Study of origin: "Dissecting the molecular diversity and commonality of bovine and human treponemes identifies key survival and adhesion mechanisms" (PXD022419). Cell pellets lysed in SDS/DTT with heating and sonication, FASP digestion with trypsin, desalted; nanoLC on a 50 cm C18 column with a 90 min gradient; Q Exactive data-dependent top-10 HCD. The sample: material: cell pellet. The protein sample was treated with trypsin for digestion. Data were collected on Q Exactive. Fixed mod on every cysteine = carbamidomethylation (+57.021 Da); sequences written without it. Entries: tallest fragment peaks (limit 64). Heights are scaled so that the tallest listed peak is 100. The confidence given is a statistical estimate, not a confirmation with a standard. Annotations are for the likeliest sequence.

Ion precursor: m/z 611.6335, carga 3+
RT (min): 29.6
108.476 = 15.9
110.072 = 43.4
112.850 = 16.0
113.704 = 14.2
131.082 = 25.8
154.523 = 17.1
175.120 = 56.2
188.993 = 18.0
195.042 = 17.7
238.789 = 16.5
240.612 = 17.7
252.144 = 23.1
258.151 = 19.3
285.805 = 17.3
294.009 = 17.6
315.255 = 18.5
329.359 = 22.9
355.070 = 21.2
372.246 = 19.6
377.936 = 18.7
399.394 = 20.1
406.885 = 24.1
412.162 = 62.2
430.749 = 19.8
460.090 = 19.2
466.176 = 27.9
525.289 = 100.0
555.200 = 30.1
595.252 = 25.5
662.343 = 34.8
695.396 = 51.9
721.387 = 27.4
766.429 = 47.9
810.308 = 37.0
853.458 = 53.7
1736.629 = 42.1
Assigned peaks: 110.072 -> imm. H, 175.120 -> y1, 525.289 -> y4, 555.200 -> b5, 695.396 -> y6, 766.429 -> y7, 810.308 -> b8, 853.458 -> y8
Top hit: ACGEHPSAVASAGINVHR - probable
PTMs: only the fixed ones
Formula: C75H121N27O25S
Calculated monoisotopic mass: 1831.8748 Da
Observed mass: 1831.879 Da